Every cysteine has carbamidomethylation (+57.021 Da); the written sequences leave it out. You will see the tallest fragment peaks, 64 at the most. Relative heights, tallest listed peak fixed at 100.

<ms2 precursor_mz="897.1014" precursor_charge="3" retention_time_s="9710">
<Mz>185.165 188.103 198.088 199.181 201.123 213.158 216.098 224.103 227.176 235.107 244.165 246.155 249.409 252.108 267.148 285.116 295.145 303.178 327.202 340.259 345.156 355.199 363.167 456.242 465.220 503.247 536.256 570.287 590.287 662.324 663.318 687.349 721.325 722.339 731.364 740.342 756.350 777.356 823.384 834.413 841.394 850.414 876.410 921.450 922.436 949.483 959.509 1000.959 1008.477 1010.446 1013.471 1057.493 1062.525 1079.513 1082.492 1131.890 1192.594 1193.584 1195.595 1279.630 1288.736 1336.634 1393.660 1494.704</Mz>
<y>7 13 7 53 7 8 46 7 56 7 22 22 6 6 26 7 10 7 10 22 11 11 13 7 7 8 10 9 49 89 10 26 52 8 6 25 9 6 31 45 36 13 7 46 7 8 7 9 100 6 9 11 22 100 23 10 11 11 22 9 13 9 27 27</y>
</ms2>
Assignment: NVHNAGFTPSGITGGSLASSLMSQEAR (99%)
Mods: none
Molecular formula: C112H181N35O40S
Error: -3.8 ppm
Share of listed intensity explained: 58%
Backbone bonds with an ion: 18 of 26
Species: Taeniopygia guttata
Measured neutral mass: 2688.282 Da
Residues the ladder does not order: N1-N4, G6-F7, P9-G11, S23-Q24, A26-R27
Ion assignments: y3 2+ (188.103) | internal SQ-H2O (198.088) | internal SL (201.123) | internal SQ (216.098) | y2 (246.155) | internal HN (252.108) | internal PSGI (355.199) | internal PSGIT (456.242) | b4 (465.220) | b5 (536.256) | y5 (590.287) | y6 (721.325) | b7-H2O (722.339) | b7 (740.342) | b8-H2O (823.384) | y7 (834.413) | b8 (841.394) | b19-NH3 2+ (876.410) | y8 (921.450) | y9 (1008.477) | y10 (1079.513) | b11 (1082.492) | y11 (1192.594) | b12 (1195.595) | y12 (1279.630) | y13 (1336.634) | y14 (1393.660) | y15 (1494.704)

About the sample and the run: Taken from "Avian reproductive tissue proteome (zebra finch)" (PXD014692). The sample under study is from Taeniopygia guttata. Enzyme: trypsin. The fragmentation method was HCD, and the measurements were made on Q Exactive.